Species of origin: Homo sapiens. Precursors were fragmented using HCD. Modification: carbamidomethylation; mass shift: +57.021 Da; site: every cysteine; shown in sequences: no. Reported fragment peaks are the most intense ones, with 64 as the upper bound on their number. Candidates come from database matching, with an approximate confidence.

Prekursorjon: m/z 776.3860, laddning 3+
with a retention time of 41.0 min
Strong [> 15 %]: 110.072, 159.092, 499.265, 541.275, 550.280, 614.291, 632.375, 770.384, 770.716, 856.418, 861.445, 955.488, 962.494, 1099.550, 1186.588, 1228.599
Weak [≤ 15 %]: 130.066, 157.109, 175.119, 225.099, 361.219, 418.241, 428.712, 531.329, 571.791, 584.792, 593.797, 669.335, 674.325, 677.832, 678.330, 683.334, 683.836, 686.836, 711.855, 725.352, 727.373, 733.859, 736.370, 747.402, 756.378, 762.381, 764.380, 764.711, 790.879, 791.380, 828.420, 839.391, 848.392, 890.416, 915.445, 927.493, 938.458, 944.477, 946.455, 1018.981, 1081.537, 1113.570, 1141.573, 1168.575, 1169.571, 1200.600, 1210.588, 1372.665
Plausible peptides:
#1 RQVDDLEVWSHTNDTIGSVR [99%]
PTMs: none | Elemental formula: C98H155N31O35 | Precursor mass error: +2.6 ppm | Explained intensity: 93% | Protein: Ubiquitin carboxyl-terminal hydrolase 9X (USP9X, Q93008) | Position in protein: 897-916 | Observed mass: 2326.136 Da | Order taken from the database: R1-D4, S18-V19
Fragment annotation:
immonium H: 110.07
y1-H2O+: 157.11
immonium W: 159.09
y1+: 175.12
internal-SH: 225.10
y3+: 361.22
y4+: 418.24
b7++: 428.71
b4+: 499.27
y5+: 531.33
y10-H2O++: 541.28
y10++: 550.28
y11-H2O++: 584.79
y11++: 593.80
b5+: 614.29
y6+: 632.38
b11-H2O++: 674.33
y12-H2O++: 677.83
y12-NH3++: 678.33
b11++: 683.33
b11++ M+1: 683.84
y12++: 686.84
b6+: 727.37
b12++: 733.86
y13++: 736.37
y7+: 747.40
precursor-H2O+++: 770.38
precursor-NH3+++: 770.72
b13++: 790.88
b13++ M+1: 791.38
a7+: 828.42
b7-NH3+: 839.39
b14++: 848.39
b7+: 856.42
y8+: 861.45
a8+: 927.49
b8-NH3+: 938.46
y9-H2O+: 944.48
b16-H2O++: 946.46
b8+: 955.49
y9+: 962.49
b18-NH3++: 1018.98
y10-H2O+: 1081.54
y10+: 1099.55
a9+: 1113.57
b9+: 1141.57
y11-H2O+: 1168.58
y11-H2O+ M+1: 1169.57
y11+: 1186.59
a10+: 1200.60
b10-H2O+: 1210.59
b10+: 1228.60
y12+: 1372.67